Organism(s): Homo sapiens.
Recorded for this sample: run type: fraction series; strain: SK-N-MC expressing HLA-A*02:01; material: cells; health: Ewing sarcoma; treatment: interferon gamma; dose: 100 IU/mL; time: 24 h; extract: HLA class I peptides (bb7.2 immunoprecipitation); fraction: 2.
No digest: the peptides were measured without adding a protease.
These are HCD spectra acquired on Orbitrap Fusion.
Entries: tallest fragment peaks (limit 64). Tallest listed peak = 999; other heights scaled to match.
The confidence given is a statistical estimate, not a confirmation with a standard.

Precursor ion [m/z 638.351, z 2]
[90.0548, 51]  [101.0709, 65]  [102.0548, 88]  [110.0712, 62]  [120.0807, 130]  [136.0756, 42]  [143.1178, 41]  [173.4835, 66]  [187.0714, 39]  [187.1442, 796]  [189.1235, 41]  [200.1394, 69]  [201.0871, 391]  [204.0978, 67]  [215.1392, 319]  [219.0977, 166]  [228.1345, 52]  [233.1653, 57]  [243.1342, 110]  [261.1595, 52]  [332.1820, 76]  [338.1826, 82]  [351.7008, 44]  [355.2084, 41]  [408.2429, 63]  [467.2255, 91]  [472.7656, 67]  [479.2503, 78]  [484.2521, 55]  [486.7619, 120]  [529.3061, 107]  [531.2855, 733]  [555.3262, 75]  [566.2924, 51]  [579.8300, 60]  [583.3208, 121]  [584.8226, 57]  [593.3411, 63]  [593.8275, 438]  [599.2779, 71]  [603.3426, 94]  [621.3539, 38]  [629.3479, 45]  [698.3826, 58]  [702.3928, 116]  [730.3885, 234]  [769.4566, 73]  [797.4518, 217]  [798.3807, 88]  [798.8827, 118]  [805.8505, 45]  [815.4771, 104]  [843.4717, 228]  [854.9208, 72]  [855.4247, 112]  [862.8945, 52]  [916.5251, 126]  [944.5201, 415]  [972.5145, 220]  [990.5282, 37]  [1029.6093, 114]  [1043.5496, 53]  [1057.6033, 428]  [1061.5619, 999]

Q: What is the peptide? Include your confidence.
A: TLPTREVFLEA (near certain, 99%)

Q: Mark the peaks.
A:
| m/z | ion |
|---|---|
| 1061.5619 | y9 |
| 187.1442 | a2 |
| 531.2855 | y9^2 |
| 593.8275 | b10^2 |
| 1057.6033 | b9 |
| 944.5201 | b8 |
| 201.0871 | y2-H2O |
| 215.1392 | b2 |
| 730.3885 | internal-PTREVF |
| 797.4518 | b7 |
| 219.0977 | y2 |
| 120.0807 | Imm-F |
| 916.5251 | a8 |
| 583.3208 | internal-PTREV |
| 1029.6093 | a9 |
| 243.1342 | internal-LE |
| 529.3061 | b9^2 |
| 102.0548 | Imm-E |
| 479.2503 | y4 |
| 332.1820 | y3 |
| 769.4566 | a7 |
| 472.7656 | b8^2 |
| 698.3826 | b6 |
| 584.8226 | b10-H2O^2 |
| 233.1653 | internal-FL-CO |
| 484.2521 | internal-PTRE |
| 1043.5496 | y9-H2O |
| 261.1595 | internal-FL |
| 90.0548 | y1 |
| 629.3479 | precursor-H2O^2 |
| 355.2084 | internal-PTR |

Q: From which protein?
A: Ceramide-1-phosphate transfer protein (CPTP, Q5TA50), residues 164 to 174.